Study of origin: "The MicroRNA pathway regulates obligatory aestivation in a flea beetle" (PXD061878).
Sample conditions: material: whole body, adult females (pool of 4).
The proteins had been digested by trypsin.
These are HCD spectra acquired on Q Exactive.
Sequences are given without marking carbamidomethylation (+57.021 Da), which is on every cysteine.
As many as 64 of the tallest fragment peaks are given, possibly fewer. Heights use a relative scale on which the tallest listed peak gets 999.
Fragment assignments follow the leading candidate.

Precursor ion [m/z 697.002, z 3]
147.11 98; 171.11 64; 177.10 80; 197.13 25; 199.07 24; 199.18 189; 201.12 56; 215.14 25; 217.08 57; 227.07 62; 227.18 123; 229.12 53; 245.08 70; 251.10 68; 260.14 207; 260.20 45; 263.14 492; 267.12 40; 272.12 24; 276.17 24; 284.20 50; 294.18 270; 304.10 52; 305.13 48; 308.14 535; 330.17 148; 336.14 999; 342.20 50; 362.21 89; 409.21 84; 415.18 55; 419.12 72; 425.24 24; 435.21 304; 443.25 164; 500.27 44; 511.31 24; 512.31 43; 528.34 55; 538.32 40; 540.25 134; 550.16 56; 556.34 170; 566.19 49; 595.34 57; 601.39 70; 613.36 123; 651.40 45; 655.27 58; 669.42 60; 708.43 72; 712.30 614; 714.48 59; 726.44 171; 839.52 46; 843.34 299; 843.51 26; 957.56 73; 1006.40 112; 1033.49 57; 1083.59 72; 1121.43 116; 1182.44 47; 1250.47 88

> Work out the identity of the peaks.
147.11 y1 +K
294.18 y2 +F
409.21 y3 +D
540.25 y4 +M
655.27 y5 +D
712.30 y6 +G
843.34 y7 +M
1006.40 y8 +Y
1121.43 y9 +D
1250.47 y10 +E
227.18 b2 +IL
443.25 b4 +TD
556.34 b5 +L
669.42 b6 +L
726.44 b7 +G
839.52 b8 +I
1083.59 b10 +ED
276.17 y2-H2O
425.24 b4-H2O
538.32 b5-H2O
651.40 b6-H2O
708.43 b7-H2O
199.18 a2
528.34 a5
284.20 int LLG
304.10 int MGD
330.17 int LTD
342.20 int DLL
415.18 int GIED
419.12 int GDMD

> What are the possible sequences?
  ILTDLLGIEDYMGDMDFK | 0.99